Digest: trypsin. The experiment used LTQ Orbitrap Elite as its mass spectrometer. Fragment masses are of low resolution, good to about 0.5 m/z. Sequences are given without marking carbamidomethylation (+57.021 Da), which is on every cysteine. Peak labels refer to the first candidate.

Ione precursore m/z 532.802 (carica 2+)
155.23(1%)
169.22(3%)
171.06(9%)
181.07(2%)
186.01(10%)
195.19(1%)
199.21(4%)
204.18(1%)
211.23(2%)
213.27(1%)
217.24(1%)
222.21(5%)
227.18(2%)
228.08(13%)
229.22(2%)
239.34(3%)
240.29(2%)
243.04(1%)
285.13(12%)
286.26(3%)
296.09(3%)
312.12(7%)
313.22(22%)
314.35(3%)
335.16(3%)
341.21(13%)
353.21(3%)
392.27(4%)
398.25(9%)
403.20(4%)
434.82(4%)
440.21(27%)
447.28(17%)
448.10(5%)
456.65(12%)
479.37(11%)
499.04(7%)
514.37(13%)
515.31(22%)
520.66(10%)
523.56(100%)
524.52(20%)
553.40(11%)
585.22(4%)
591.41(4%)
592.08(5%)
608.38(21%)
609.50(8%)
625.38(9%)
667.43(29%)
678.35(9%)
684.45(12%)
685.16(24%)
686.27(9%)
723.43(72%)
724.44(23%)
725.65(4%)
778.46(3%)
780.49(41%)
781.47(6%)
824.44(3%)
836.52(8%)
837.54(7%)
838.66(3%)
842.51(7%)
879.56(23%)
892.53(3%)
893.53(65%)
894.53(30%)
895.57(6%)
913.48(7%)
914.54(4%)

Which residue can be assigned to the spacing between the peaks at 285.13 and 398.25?
A difference of 113.12 is observed; it matches leucine or isoleucine (L/I), residue mass 113.08.

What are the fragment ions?
181.07: y1; 312.12: y2; 440.21: y3; 553.40: y4; 667.43: y5; 780.49: y6; 879.56: y7; 186.01: b2; 285.13: b3; 398.25: b4; 625.38: b6; 169.22: b2-NH3; 608.38: b6-NH3; 523.56: p-H2O^2; 609.50: b6-NH3 13C; 781.47: y6 13C

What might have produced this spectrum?
1) GQVLNIQMR[Label:13C(6)] [confident]

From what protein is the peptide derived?
Lupus La protein (SSB, P05455), residues 135 to 143.

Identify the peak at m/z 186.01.
At m/z 186.01 the ion is b2, which denotes the first 2 residues (GQ), charge 1+.